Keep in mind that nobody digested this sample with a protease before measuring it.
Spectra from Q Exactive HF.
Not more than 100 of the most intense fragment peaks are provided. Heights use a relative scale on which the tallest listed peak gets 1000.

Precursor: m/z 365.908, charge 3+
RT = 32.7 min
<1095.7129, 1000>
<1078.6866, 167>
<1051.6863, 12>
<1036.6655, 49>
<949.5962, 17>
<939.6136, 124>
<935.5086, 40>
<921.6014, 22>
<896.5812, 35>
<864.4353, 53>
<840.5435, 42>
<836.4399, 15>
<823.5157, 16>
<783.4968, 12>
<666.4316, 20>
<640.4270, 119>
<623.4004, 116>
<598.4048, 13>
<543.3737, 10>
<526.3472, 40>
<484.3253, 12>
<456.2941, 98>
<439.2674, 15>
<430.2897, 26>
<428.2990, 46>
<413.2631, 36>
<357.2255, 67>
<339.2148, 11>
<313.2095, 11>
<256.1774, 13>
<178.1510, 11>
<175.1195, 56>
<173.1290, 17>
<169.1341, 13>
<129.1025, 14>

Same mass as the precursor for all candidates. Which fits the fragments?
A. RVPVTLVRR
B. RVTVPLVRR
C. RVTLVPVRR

Answer: B (RVTVPLVRR).

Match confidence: 99%
Explained peaks: 175.12 is y1, 256.18 is b2, 313.21 is y2-H2O, 339.21 is b3-H2O, 357.23 is b3, 413.26 is y3-NH3, 428.30 is a4, 430.29 is y3, 439.27 is b4-NH3, 456.29 is b4, 526.35 is y4-NH3, 543.37 is y4, 623.40 is y5-NH3, 640.43 is y5, 666.43 is b6, 823.52 is y7-NH3, 840.54 is y7, 921.60 is b8, 939.61 is y8, 1095.71 is precursor